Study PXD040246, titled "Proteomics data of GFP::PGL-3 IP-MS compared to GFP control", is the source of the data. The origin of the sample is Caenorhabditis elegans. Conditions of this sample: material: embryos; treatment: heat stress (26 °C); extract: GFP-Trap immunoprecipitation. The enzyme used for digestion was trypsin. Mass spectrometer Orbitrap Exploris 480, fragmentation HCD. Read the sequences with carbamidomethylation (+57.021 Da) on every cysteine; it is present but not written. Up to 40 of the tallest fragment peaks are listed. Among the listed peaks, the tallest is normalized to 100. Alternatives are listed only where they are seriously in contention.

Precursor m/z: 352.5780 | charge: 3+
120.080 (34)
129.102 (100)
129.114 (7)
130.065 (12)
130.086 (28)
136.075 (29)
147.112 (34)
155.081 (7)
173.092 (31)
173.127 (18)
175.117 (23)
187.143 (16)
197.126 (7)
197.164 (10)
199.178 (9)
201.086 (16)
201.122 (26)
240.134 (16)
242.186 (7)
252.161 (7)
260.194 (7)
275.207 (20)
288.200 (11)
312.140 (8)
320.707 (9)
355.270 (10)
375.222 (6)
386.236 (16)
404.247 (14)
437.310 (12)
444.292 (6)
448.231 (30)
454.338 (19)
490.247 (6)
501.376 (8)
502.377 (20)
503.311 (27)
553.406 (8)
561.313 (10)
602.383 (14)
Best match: KLLVVVEKK, secure
Calculated monoisotopic mass: 1054.7114 Da; Precursor mass error: +0.7 ppm; Backbone bonds with an ion: 7 of 8; Protein match: Cullin-associated NEDD8-dissociated protein 1 (cand-1, G5ED41); Taxon: Caenorhabditis elegans; Measured neutral mass: 1054.712 Da; Order not fixed by the main ion series: K1-L2
Fragment ions:
129.10: y1-H2O
130.09: y1-NH3
147.11: y1
242.19: b2
252.16: y4 2+
275.21: y2
355.27: b3
386.24: y3-H2O
404.25: y3
437.31: b4-NH3
454.34: b4
503.31: y4
553.41: b5
602.38: y5